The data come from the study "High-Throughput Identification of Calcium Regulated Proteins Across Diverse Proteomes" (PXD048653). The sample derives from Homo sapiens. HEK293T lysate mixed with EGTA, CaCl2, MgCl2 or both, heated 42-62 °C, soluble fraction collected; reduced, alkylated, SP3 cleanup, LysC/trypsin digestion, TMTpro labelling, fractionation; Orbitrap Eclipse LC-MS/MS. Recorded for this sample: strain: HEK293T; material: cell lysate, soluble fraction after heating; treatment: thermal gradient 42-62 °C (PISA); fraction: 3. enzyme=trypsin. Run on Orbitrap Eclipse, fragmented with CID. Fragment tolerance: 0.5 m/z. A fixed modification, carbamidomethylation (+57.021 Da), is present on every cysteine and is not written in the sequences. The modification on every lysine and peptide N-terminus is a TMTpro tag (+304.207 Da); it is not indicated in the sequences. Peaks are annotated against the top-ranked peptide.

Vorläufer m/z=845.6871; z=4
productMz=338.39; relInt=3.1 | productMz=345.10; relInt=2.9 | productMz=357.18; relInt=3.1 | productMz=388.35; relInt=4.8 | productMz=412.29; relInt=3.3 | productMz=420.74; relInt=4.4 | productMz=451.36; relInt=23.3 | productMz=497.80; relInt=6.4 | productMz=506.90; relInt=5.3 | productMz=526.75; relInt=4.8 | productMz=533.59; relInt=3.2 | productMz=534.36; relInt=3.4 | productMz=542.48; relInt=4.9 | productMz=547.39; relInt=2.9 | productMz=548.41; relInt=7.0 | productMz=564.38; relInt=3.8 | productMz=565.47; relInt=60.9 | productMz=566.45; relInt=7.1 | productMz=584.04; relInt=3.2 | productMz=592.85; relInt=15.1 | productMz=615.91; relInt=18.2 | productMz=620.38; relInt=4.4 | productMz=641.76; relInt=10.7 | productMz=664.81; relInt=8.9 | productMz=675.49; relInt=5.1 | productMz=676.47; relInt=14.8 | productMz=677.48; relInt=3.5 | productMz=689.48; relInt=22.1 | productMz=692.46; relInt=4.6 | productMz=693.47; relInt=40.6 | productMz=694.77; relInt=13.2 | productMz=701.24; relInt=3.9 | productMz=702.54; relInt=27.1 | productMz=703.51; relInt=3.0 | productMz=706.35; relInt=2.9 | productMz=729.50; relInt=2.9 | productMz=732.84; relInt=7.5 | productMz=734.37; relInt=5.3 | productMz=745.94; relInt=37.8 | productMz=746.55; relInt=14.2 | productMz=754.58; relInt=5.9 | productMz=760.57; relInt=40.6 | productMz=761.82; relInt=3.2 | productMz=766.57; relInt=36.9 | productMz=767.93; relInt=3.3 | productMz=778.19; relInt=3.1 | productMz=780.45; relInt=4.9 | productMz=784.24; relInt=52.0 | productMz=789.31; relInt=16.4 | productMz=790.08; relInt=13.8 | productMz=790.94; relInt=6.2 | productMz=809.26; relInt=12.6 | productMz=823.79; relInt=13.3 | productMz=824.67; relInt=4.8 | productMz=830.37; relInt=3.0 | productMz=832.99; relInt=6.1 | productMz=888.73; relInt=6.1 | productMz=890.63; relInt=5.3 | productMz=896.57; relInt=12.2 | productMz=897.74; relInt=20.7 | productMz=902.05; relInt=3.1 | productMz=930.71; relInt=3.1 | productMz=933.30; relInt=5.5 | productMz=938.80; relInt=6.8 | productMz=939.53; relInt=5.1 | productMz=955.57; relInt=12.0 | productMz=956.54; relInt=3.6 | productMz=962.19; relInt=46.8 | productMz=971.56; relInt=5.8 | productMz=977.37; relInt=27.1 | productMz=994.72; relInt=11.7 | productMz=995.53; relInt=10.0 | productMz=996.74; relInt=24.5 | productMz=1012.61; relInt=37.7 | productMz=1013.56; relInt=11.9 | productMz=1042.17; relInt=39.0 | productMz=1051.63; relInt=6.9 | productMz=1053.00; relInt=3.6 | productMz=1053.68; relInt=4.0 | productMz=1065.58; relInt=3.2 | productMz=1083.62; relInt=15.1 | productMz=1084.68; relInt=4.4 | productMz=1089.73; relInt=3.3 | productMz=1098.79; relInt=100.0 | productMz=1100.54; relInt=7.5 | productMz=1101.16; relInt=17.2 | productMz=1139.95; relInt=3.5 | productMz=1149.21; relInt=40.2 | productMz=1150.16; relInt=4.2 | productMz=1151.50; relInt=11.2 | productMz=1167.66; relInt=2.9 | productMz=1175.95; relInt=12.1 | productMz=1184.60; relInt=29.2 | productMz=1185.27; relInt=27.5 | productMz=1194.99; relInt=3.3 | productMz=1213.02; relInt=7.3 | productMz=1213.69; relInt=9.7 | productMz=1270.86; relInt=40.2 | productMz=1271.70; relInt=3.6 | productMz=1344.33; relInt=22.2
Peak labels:
451.36,y1
565.47,y2
693.47,y3
955.57,y5
1012.61,y6
1083.62,y7
592.85,y8^2+
729.50,y10^2+
902.05,y13^2+
534.36,b4^2+
615.91,b5^2+
689.48,b6^2+
745.94,b7^2+
897.74,b10^2+
962.19,b11^2+
1042.17,b12^2+
1098.79,b13^2+
1149.21,b14^2+
1270.86,b17^2+
1344.33,b18^2+
547.39,y2-H2O
548.41,y2-NH3
675.49,y3-H2O
676.47,y3-NH3
1065.58,y7-H2O
1167.66,y8-NH3
1184.60,y8 or b15^2+
566.45,y2 M+1
677.48,y3-NH3 M+1
956.54,y5 M+1
1013.56,y6 M+1
1084.68,y7 M+1
Candidates:
1) NKDTYFLSSEECITAGDFQNK [99%]
Molecular formula: C130[13C]21H234N30[15N]6O48S
Calculated mass: 3378.7224 Da
Share of listed intensity explained: 52%
Cleavages seen: 16 of 20
Taxon: Homo sapiens
Observed mass: 3378.719 Da
Order not shown by the fragments: N1-T4, S9-E10